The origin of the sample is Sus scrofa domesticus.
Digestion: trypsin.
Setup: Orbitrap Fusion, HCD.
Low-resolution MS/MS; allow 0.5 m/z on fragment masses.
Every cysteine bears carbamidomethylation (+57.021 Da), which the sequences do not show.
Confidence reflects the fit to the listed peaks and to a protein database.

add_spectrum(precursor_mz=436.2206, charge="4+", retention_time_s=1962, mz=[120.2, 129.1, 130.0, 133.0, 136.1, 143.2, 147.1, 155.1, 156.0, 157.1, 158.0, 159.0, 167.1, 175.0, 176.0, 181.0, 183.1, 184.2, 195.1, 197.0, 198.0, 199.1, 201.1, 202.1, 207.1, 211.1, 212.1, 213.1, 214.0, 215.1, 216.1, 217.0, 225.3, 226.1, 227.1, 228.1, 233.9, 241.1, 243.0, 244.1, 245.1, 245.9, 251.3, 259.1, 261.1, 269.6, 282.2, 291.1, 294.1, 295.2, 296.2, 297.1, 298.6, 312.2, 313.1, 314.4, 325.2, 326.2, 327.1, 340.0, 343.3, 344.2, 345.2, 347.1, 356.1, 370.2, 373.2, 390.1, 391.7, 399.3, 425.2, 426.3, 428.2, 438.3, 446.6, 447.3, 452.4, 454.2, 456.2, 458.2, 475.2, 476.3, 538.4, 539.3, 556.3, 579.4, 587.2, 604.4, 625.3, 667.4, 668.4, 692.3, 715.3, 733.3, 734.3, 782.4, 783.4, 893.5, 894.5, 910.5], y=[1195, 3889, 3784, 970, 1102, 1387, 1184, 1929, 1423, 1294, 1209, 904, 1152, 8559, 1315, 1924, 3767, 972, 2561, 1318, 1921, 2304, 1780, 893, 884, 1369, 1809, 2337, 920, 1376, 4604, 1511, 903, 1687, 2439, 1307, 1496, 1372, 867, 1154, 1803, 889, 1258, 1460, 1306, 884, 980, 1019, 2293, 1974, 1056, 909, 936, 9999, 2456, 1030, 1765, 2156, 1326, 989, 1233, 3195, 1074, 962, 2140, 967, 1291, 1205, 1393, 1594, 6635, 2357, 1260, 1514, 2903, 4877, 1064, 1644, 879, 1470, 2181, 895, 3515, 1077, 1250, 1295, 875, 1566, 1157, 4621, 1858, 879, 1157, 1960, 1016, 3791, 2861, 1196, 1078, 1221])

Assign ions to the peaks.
{"175.0": "y1", "199.1": "b2-NH3", "216.1": "b2", "312.2": "y2", "326.2": "b3-H2O", "344.2": "b3", "425.2": "y3", "426.3": "y3 isotope", "458.2": "b4-NH3", "475.2": "b4", "476.3": "b4 isotope", "538.4": "y4", "539.3": "y4 isotope", "587.2": "b5-NH3", "604.4": "b5", "667.4": "y5", "668.4": "y5 isotope", "715.3": "b6-H2O", "733.3": "b6", "734.3": "b6 isotope", "782.4": "y6", "910.5": "y7"}

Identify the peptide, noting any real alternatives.
* KSQMEEVQDELIHR	confident

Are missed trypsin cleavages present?
1, on the C-terminal side of K1.